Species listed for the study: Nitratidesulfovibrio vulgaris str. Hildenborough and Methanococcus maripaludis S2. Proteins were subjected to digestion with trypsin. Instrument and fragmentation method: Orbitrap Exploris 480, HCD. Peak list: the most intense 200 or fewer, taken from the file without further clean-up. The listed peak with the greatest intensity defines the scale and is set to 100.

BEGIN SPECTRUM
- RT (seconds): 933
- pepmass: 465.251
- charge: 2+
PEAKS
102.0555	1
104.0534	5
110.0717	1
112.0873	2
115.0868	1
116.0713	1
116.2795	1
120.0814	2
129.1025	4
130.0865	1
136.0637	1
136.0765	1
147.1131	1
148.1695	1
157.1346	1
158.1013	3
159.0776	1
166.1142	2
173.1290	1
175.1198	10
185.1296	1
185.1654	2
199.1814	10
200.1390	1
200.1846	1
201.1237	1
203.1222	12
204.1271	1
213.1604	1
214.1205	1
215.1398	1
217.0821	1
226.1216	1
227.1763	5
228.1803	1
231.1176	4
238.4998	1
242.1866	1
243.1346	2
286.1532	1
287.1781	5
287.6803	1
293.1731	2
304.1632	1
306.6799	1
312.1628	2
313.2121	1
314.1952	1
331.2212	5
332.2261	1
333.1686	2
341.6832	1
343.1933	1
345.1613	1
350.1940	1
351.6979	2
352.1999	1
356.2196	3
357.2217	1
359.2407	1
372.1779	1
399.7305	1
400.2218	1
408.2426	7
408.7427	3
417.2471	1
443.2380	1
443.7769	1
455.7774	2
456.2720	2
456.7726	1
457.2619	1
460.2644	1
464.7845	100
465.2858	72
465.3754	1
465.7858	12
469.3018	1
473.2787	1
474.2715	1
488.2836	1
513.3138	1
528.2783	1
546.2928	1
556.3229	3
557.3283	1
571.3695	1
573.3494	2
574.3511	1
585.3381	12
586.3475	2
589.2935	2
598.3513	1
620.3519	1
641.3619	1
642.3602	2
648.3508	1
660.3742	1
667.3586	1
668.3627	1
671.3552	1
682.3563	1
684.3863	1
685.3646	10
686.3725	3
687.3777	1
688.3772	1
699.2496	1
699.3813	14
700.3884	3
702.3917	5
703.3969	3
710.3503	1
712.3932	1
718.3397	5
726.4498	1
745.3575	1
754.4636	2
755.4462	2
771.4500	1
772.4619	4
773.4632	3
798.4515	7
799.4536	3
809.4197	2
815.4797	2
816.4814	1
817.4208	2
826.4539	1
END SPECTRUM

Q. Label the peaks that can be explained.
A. 175.12 y1 +R, 304.16 y2 +E, 417.25 y3 +L, 488.28 y4 +A, 585.34 y5 +P, 293.17 y5++, 699.38 y6 +N, 350.19 y6++, 798.45 y7 +V, 399.73 y7++, 231.12 b2 +MV, 345.16 b3 +N, 286.15 y2-H2O, 400.22 y3-NH3, 682.36 y6-NH3, 341.68 y6-NH3++, 203.12 a2, 102.06 Imm-E, 104.05 Imm-M, 112.09 Imm-R-NH3, 204.13 a2 M+1, 700.39 y6 M+1, 799.45 y7 M+1

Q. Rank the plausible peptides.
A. MVNPALER 99%
Further peaks fit a co-eluting peptide: LLELERR (2+), giving 227.18 b2, 331.22 y2, 356.22 b3, 460.26 y3, 469.30 b4, 573.35 y4, 598.35 b5, 702.39 y5, 815.48 y6